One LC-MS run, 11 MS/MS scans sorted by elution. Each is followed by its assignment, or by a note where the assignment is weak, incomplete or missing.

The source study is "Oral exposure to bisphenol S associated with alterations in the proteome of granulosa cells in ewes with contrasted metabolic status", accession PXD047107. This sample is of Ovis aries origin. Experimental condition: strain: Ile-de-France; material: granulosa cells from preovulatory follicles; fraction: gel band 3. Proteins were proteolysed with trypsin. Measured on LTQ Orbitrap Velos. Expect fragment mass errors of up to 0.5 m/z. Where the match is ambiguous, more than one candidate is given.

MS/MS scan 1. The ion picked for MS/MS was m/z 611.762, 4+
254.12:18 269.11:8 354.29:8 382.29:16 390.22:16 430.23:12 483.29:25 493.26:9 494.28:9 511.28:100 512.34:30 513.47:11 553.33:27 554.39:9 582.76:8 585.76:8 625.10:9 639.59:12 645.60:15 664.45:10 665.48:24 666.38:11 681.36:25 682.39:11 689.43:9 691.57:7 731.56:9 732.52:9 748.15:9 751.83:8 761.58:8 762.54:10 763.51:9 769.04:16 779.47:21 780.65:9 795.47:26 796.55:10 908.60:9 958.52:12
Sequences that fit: no peptide assigned

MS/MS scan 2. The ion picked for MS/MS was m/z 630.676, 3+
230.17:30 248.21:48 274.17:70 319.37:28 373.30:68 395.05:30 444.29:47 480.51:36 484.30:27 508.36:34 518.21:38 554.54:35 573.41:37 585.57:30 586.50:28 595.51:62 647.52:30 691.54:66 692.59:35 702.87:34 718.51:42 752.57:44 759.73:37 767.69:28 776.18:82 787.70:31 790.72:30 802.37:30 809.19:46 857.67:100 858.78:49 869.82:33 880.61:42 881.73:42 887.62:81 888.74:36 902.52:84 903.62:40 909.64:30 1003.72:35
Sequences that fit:
#1 LC(+57.02)VLHEKTPVSEKVTK with a sodium ion in place of a proton (+21.982 Da); the site is not settled, probability 90%
Annotation:
248.21,y2
691.54,y6
887.62,y8
444.29,y8++
702.87,y12++
759.73,y13++
809.19,y14++
274.17,b2
373.30,b3
902.52,b7
230.17,y2-H2O
692.59,y6 iso1
888.74,y8 iso1
903.62,b7 iso1

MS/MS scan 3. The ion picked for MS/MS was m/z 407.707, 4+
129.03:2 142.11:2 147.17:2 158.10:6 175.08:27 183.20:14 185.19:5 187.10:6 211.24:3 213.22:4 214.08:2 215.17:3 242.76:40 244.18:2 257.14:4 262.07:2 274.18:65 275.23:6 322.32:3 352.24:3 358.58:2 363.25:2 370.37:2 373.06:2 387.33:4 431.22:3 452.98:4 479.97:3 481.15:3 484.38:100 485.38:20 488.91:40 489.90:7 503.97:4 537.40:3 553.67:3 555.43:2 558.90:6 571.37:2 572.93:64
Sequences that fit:
#1 C(+57.02)KVHNEGLPAPIVR plus a calcium ion in place of two protons (+37.947 Da), site not determined, probability 90%
Annotation:
175.08,y1
274.18,y2
387.33,y3
484.38,y4
242.76,y4++
555.43,y5
488.91,b8++
572.93,b10++
485.38,y4 iso1

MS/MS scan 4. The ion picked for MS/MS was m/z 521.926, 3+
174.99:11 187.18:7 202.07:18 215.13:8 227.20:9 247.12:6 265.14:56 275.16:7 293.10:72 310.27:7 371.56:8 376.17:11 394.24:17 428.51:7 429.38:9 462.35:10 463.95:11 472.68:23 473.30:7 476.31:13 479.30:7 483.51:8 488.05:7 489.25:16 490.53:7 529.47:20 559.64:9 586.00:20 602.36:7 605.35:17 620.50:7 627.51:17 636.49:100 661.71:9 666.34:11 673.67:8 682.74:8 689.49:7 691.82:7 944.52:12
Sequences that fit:
#1 YETLISN(+0.98)HESTIR, probability 98%
Formula: C67H106N18O25; Intensity explained: 72%; Bond coverage: 9 of 12
Annotation:
174.99,y1
476.31,y4
605.35,y5
371.56,y6++
429.38,y7++
944.52,y8
472.68,y8++
529.47,y9++
586.00,y10++
636.49,y11++
293.10,b2
394.24,b3
620.50,b5
627.51,y11-H2O++
275.16,b2-H2O
376.17,b3-H2O
489.25,b4-H2O
602.36,b5-H2O
265.14,a2
479.30,a4

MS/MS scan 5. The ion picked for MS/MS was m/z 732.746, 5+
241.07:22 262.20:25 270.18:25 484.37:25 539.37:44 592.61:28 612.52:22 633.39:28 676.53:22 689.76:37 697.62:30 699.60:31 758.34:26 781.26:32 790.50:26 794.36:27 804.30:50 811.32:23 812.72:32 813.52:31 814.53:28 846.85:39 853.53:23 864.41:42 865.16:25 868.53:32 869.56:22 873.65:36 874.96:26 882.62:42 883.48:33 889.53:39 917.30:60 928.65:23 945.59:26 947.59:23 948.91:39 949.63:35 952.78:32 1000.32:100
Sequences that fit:
#1 LRVDKNSWQEGDTYAC(+71.04)VVM(+15.99)HEALHNHYTQK, probability 35%
Annotation:
539.37,y4
676.53,y5
790.50,y6
948.91,y15++
633.39,y15+++
270.18,b2
484.37,b4
612.52,b5
846.85,b14++
882.62,b15++

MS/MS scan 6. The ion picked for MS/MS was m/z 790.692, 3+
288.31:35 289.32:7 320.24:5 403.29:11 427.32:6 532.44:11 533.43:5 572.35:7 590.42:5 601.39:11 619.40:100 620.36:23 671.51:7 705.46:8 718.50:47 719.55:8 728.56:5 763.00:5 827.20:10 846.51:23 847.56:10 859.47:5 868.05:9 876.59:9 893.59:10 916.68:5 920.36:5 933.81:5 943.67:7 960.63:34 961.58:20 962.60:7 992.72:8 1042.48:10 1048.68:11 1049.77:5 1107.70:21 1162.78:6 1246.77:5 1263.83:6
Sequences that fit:
#1 GDFAKAN(+0.98)NNDNTFNQVSEDLR, probability 45%
#2 GDFAKANNN(+0.98)DNTFNQVSEDLR, probability 25%
#3 GDFAKANN(+0.98)NDNTFNQVSEDLR, probability 20%
#4 GDFAKANNNDN(+0.98)TFNQVSEDLR, probability 5%
Same sequence; the site is what is uncertain.
Annotation (best match):
288.31,y2
403.29,y3
532.44,y4
619.40,y5
718.50,y6
846.51,y7
960.63,y8
1107.70,y9
320.24,b3
590.42,b6
705.46,b7
1048.68,b10
1162.78,b11
1263.83,b12
763.00,b14++
827.20,b15++
876.59,b16++
601.39,y5-H2O
943.67,y8-NH3
572.35,b6-H2O
533.43,y4 iso1
620.36,y5 iso1
847.56,y7 iso1
961.58,y8 iso1
1049.77,b10 iso1

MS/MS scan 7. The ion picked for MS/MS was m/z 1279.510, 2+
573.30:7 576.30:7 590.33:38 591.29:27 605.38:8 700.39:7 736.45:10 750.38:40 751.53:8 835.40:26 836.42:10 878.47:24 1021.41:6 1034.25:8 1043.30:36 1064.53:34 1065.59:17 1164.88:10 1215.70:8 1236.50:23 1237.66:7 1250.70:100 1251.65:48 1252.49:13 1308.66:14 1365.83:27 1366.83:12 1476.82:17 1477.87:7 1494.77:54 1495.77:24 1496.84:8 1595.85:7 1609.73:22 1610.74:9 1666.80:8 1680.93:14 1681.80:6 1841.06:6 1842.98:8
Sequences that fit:
#1 ETGWPFC(+57.02)ADEDWGEKC(+57.02)PSGC(+57.02)R(+14.02), probability 65%
#2 ETGWPFC(+57.02)ADEDWGEK(+14.02)C(+57.02)PSGC(+57.02)R, probability 10%
#3 ETGWPFC(+57.02)ADEDWGE(+14.02)KC(+57.02)PSGC(+57.02)R, probability 5%
Same sequence; the site is what is uncertain.
Annotation (best match):
590.33,y5
750.38,y6
1250.70,y10
1365.83,y11
1494.77,y12
1609.73,y13
1841.06,y15
1043.30,y17++
1164.88,y19++
1308.66,b11
573.30,y5-NH3
700.39,b6-H2O
878.47,b7 or y7
1064.53,y9 or b9
1476.82,b12-H2O or y12-H2O
1680.93,y14 or b14
751.53,y6 iso1
1251.65,y10 iso1
1366.83,y11 iso1
1495.77,y12 iso1
1610.74,y13 iso1

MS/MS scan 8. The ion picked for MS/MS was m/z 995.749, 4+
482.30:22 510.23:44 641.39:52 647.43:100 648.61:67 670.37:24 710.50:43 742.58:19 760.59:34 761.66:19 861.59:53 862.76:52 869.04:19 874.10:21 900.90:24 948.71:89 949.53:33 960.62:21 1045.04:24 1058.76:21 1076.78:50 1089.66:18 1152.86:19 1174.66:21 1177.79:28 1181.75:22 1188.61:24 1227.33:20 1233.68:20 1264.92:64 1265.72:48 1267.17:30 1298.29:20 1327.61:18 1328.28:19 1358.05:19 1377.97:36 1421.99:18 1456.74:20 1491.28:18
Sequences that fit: unidentified

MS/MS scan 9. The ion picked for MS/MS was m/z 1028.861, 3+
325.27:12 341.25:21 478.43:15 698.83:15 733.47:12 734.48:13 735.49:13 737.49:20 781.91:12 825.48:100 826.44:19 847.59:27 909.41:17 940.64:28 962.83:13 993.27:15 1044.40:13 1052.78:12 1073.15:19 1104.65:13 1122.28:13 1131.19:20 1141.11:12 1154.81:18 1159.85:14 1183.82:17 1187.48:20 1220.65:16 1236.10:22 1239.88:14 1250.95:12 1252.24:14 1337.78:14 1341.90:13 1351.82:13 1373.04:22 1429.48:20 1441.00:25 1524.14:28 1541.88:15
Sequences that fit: no confident match

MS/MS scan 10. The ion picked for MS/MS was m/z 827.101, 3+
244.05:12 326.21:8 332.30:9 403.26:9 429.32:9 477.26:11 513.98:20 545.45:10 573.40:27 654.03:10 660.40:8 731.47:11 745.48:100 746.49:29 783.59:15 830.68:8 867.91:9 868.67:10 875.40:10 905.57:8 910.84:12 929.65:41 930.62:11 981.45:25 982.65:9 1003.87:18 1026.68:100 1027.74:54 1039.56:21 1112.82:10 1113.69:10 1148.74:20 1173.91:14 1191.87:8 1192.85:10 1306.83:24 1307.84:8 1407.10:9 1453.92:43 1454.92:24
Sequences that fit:
#1 IAAFADAAVEPIDFPIAPAYAVPK + a sodium ion in place of a proton (+21.982 Da) (site open), probability 90%
Annotation:
244.05,y2
745.48,y7
929.65,y9
1026.68,y10
513.98,y10++
1173.91,y11
875.40,y16++
910.84,y17++
1003.87,y19++
1112.82,y21++
403.26,b4
660.40,b7
731.47,b8
830.68,b9
981.45,b10
1191.87,b12
1306.83,b13
654.03,b13++
1453.92,b14
867.91,b17++
326.21,y3-NH3
746.49,y7 iso1
930.62,y9 iso1
1027.74,y10 iso1
1307.84,b13 iso1
1454.92,b14 iso1

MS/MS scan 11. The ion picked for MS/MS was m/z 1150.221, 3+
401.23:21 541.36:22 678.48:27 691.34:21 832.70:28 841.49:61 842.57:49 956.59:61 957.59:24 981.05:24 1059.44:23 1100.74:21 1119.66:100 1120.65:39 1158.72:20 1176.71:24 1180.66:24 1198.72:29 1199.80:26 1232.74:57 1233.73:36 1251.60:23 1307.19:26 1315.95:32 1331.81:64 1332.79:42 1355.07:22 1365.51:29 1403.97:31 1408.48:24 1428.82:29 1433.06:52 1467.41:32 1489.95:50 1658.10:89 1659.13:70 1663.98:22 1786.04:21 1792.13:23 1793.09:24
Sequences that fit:
#1 EC(+57.02)VGFGAVQEVPVGLVQPASAVLYDYYNPER + a sodium ion in place of a proton (+21.982 Da) (site open), probability 40%
Annotation:
401.23,y3
678.48,y5
841.49,y6
956.59,y7
1119.66,y8
1232.74,y9
1331.81,y10
1489.95,y12
1658.10,y14
1786.04,y15
1251.60,y22++
1428.82,y26++
1198.72,b11
1663.98,b16
832.70,b16++
1792.13,b17
1059.44,b21++
1180.66,b11-H2O
957.59,y7 iso1
1120.65,y8 iso1
1199.80,b11 iso1
1233.73,y9 iso1
1332.79,y10 iso1
1659.13,y14 iso1
1793.09,b17 iso1